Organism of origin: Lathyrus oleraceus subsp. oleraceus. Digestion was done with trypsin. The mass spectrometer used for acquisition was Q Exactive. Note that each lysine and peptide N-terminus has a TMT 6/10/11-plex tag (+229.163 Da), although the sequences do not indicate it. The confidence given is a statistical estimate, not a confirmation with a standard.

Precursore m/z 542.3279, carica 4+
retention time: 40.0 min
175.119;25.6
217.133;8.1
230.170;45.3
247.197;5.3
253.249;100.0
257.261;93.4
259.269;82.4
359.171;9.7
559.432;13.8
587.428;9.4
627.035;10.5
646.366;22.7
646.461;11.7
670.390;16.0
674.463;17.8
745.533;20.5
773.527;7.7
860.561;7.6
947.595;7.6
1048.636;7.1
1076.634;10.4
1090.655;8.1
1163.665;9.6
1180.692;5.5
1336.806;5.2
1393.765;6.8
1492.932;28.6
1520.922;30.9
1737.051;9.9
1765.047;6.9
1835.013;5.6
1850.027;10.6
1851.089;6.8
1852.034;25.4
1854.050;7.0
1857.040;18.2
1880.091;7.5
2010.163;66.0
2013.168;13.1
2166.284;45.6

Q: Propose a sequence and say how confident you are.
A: {"KSVSSESKPFNLR": "very strong"}

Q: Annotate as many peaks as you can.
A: 175.12 -> y1; 230.17 -> tag ion; 359.17 -> int(PFN); 559.43 -> a1; 587.43 -> b1; 627.04 -> b11+++; 646.37 -> y5; 646.46 -> a2; 674.46 -> b2; 745.53 -> a3; 773.53 -> b3; 860.56 -> b4; 947.60 -> b5; 1048.64 -> a6; 1076.63 -> b6; 1090.66 -> y7; 1163.67 -> b7; 1393.77 -> y10; 1492.93 -> a8; 1520.92 -> b8; 1737.05 -> a10; 1765.05 -> b10; 2166.28 -> parent

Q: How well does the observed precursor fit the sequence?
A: Calculation gives m/z 542.3267, hence an error of +2.2 ppm.

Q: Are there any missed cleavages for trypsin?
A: n = 1; after K1.

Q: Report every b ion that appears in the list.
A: b1, b2, b3, b4, b5, b6, b7, b8, b10 and b11.